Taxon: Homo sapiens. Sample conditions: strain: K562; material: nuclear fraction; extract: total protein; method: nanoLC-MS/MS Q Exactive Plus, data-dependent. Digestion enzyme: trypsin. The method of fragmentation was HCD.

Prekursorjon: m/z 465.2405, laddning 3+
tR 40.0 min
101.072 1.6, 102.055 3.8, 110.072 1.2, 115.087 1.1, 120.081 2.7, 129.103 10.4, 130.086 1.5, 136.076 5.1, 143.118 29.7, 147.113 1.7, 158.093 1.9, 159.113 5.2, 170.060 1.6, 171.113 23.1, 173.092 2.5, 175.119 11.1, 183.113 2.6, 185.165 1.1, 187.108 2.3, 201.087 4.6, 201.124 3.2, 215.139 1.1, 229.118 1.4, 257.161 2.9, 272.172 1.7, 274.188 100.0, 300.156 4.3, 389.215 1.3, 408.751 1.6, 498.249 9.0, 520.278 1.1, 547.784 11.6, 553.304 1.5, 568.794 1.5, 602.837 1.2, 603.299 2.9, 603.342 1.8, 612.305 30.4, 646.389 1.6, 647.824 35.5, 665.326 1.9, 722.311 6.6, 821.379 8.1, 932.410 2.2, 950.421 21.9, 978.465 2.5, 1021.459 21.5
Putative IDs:
* VAEVSSRFEDVR, 99%
Mods: none
Formula: C59H96N18O21
Calculated monoisotopic mass: 1392.6997 Da
Bond coverage: 8 of 11
Protein match: Ribosomal RNA-processing protein 8 (RRP8, O43159)
Organism: Homo sapiens
Observed mass: 1392.700 Da
Order not fixed by the main ion series: S5-R7, F8-E9
Peak assignments:
| m/z | ion |
|---|---|
| 102.055 | Imm-E |
| 120.081 | Imm-F |
| 143.118 | a2 |
| 158.093 | y1-NH3 |
| 159.113 | int VS-CO |
| 171.113 | b2 |
| 173.092 | int AE-CO |
| 175.119 | y1 |
| 187.108 | int VS |
| 201.087 | int AE |
| 201.124 | int EV-CO |
| 229.118 | int EV |
| 257.161 | y2-NH3 |
| 274.188 | y2 |
| 300.156 | b3 |
| 389.215 | y3 |
| 498.249 | y8++ |
| 547.784 | y9++ |
| 603.299 | y10-H2O++ |
| 612.305 | y10++ |
| 647.824 | y11++ |
| 665.326 | y5 |
| 978.465 | y8-NH3 |